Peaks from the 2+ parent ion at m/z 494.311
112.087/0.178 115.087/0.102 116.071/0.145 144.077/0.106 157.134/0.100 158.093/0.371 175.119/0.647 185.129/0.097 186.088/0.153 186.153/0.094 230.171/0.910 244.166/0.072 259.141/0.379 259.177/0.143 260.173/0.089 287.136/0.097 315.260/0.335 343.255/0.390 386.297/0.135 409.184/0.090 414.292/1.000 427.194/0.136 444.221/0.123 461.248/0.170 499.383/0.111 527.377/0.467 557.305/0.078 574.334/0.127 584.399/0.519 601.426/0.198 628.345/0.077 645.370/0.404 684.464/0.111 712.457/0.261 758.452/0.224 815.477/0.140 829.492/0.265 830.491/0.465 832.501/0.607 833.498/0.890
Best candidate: [+229.1629]-LAIGQTR - very strong
Modifications: a TMT 6/10/11-plex tag on the N-terminus | Matched intensity: 66% | Bond coverage: 6 of 6 | Precursor neutral mass: 986.607 Da | Residues the ladder does not order: none
Fragment ions: y1 +R (175.119), y4 +GQT (461.248), y5 +I (574.334), y6 +A (645.370), b1 +[+229.1629]-L (343.255), b2 +A (414.292), b3 +I (527.377), b4 +G (584.399), b5 +Q (712.457), y1-NH3 (158.093), y2-NH3 (259.141), y4-NH3 (444.221), y5-NH3 (557.305), y6-NH3 (628.345), a1 (315.260), a2 (386.297), a3 (499.383), a5 (684.464), AI-CO internal (157.134), AI internal (185.129), GQ internal (186.088), GQT internal (287.136), imm R-NH3 (112.087), intact tag (230.171)

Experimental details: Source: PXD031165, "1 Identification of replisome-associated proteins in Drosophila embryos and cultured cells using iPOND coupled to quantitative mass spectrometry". Sample: Drosophila melanogaster. Conditions of this sample: extract: iPOND streptavidin pull-down of EdU-labelled nascent chromatin; multiplexed conditions: EdU pulse and thymidine chase replicates. Proteolytic enzyme: trypsin. The data were collected using HCD fragmentation.